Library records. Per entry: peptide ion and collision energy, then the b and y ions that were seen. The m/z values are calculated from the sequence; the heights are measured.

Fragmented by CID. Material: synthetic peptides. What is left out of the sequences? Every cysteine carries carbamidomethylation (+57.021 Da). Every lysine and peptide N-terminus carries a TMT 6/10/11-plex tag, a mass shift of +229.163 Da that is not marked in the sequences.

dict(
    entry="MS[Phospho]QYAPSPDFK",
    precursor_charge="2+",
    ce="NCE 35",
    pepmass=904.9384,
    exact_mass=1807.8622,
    mzs=[361.2107,376.2757,460.2580,523.3442,528.2090,577.3082,638.3711,656.2676,724.8367,735.4238,819.3309,822.4559,890.3681,919.5087,987.4208,990.5458,1074.4529,1153.6091,1171.5056,1281.6677,1286.5326,1433.6010,1448.6660],
    intensities=[7,16,5,93,4,5,3,4,3,36,28,7,64,100,1,33,7,14,1,11,32,5,1],
    ion=["b1+","y1+","y6++","y2+","b2+","y8++","y3+","b3+","y10++","y4+","b4+","y5+","b5+","y6+","b6+","y7+","b7+","y8+","b8+","y9+","b9+","b10+","y10+"]
)

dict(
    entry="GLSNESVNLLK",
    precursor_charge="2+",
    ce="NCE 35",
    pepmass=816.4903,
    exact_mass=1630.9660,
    mzs=[287.1917,376.2757,400.2757,487.3078,489.3598,573.3400,601.3507,602.4438,716.4868,730.3933,817.4253,902.5872,916.4937,1030.5366,1031.6299,1143.6207,1145.6727,1232.7048,1256.7048,1345.7888],
    intensities=[20,100,34,22,64,5,38,52,80,93,10,92,56,82,41,96,32,55,95,13],
    ion=["b1+","y1+","b2+","b3+","y2+","y8++","b4+","y3+","y4+","b5+","b6+","y6+","b7+","b8+","y7+","b9+","y8+","y9+","b10+","y10+"]
)

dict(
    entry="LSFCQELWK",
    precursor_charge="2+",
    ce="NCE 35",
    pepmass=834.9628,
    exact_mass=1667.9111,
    mzs=[343.2543,376.2757,402.7445,430.2863,562.3550,577.3547,663.8394,675.4391,737.3854,804.4817,865.4440,932.5403,994.4865,1092.5709,1107.5706,1239.6394,1293.6499,1326.6714],
    intensities=[38,70,5,31,89,25,1,75,20,34,22,24,84,49,84,39,46,100],
    ion=["b1+","y1+","y4++","b2+","y2+","b3+","y8++","y3+","b4+","y4+","b5+","y5+","b6+","y6+","b7+","y7+","b8+","y8+"]
)

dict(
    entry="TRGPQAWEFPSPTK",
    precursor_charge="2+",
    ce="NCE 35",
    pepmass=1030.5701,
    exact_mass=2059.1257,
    mzs=[376.2757,477.3234,487.3190,574.3762,578.3090,651.8433,661.4082,700.3696,743.8857,758.4610,769.4518,792.4120,840.4889,842.9359,865.4648,905.5294,1155.6108,1220.6512,1291.6884,1302.6792,1399.7321,1486.7640,1516.7998,1573.8212,1684.8645],
    intensities=[30,4,11,63,7,4,19,4,4,89,11,4,15,15,7,81,100,15,7,52,7,26,4,15,19],
    ion=["y1+","y2+","b2+","y3+","b8++","b9++","y4+","b10++","b11++","y5+","b5+","b12++","b6+","b13++","y13++","y6+","b8+","y8+","y9+","b9+","b10+","b11+","y11+","y12+","b13+"]
)

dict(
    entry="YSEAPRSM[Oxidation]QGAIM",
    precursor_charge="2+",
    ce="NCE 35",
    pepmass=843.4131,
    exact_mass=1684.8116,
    mzs=[263.1424,393.2336,480.2656,510.7692,519.2595,539.2626,584.2869,603.7839,609.3082,647.2999,648.3162,666.2949,676.8270,680.3453,712.3455,753.3270,768.8875,777.3980,909.4281,933.4991,1006.4808,1020.5312,1077.5179,1167.5665,1206.5605,1293.5925,1295.6251,1423.6837],
    intensities=[2,11,6,2,2,2,3,3,30,3,7,7,6,57,55,1,100,15,1,4,10,3,18,2,3,9,1,3],
    ion=["y2+","b1+","b2+","b7++","y5+","y10++","b8++","y11++","b3+","y12++","b9++","y6+","b10++","b4+","b11++","y7+","b12++","b5+","y8+","b6+","y9+","b7+","y10+","b8+","y11+","y12+","b9+","b11+"]
)

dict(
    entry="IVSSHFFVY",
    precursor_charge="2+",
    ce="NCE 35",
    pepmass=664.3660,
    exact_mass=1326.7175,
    mzs=[377.2265,443.7083,450.7607,524.2949,573.8291,575.2864,616.3867,753.4457,886.4094,900.5141,1047.5825],
    intensities=[8,5,30,67,100,1,2,5,1,5,1],
    ion=["b5++","y7++","b6++","b7++","b8++","y4+","b4+","b5+","y7+","b6+","b7+"]
)

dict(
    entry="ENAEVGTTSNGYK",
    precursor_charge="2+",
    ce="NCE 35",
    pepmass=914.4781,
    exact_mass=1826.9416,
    mzs=[359.2128,376.2757,473.2557,528.7798,539.3391,544.2928,578.3140,596.3605,673.3354,710.4034,772.4039,797.4355,829.4253,898.4832,930.4730,999.5308,1031.5206,1056.5522,1118.5527,1155.6207,1232.5956,1284.6633,1289.6171,1355.7004,1452.6804,1469.7434],
    intensities=[11,27,22,1,9,25,1,28,100,17,60,33,32,20,15,17,11,96,6,54,14,20,5,8,18,15],
    ion=["b1+","y1+","b2+","y8++","y2+","b3+","y9++","y3+","b4+","y4+","b5+","y5+","b6+","y6+","b7+","y7+","b8+","y8+","b9+","y9+","b10+","y10+","b11+","y11+","b12+","y12+"]
)

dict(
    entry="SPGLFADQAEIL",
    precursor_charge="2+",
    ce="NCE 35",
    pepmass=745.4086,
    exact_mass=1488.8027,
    mzs=[245.1860,317.2022,445.2657,471.2765,573.3243,584.3605,688.3512,802.4661,906.4567,917.4930,1045.5516,1116.5887,1173.6150,1245.6312],
    intensities=[20,70,10,10,20,60,90,40,30,20,30,30,60,100],
    ion=["y2+","b1+","y4+","b3+","y5+","b4+","y6+","b6+","y8+","b7+","b8+","b9+","y11+","b10+"]
)

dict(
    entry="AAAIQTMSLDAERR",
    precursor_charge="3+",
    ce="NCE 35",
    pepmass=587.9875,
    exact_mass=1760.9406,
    mzs=[166.1137,175.1190,230.6350,266.1535,301.2073,323.6670,331.2201,372.2444,380.2090,423.7250,443.2816,460.2627,489.2453,531.2997,539.7691,556.3656,646.3267,660.3405,684.4242,695.8590,731.3776,759.4108,785.4719,794.4218,846.4428,916.5123,977.4833,1003.5444,1116.6284,1231.6554,1302.6925,1431.7351],
    intensities=[12,7,7,100,4,3,21,8,3,1,45,4,7,18,8,53,9,1,39,5,25,4,32,89,7,7,1,7,1,26,3,21],
    ion=["y2++","y1+","y3++","y4++","b1+","y5++","y2+","b2+","y6++","y7++","b3+","y3+","y8++","y4+","y9++","b4+","y5+","y11++","b5+","y12++","y13++","y6+","b6+","b13++","y7+","b7+","y8+","b8+","b9+","b10+","b11+","b12+"]
)